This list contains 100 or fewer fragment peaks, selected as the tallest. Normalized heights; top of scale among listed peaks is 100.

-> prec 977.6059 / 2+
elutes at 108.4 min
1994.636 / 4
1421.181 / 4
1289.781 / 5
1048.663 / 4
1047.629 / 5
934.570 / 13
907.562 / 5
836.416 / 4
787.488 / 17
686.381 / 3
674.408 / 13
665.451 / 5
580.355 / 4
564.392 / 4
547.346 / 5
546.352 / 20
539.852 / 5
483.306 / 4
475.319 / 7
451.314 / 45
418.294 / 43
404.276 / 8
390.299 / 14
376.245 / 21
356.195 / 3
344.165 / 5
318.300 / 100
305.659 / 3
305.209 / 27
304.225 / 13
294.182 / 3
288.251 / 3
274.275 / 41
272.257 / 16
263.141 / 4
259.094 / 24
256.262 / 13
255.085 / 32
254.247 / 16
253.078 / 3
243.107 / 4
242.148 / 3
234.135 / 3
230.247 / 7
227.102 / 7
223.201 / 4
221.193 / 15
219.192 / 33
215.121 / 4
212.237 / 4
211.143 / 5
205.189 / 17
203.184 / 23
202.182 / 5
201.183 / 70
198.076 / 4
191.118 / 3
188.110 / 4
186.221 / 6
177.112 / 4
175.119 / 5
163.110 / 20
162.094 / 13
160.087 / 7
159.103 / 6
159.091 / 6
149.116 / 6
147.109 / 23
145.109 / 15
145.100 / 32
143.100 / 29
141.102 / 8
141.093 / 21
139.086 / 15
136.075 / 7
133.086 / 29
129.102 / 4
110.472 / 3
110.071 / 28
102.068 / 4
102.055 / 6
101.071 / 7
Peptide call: [iTRAQ8plex]-LQQLFIELTLK[iTRAQ8plex]
Est. probability: 0.80
Competing matches: [iTRAQ8plex]-LQQIFIELTLK[iTRAQ8plex], 0.15
Leucine and isoleucine cannot be told apart here.
Peak identities (first sequence):
101.071: immonium Q
102.055: immonium E
305.209: cleaved tag
390.299: a1
418.294: b1
451.314: y1
546.352: b2
564.392: y2
665.451: y3
674.408: b3
787.488: b4
907.562: y5
934.570: b5
1047.629: b6
1289.781: b8

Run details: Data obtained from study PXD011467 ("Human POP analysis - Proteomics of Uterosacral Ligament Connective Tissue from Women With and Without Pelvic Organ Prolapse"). The sample is from Homo sapiens. Recorded for this sample: material: uterosacral ligament connective tissue. The protein sample was treated with trypsin for digestion. What were the spectra measured on? Q Exactive.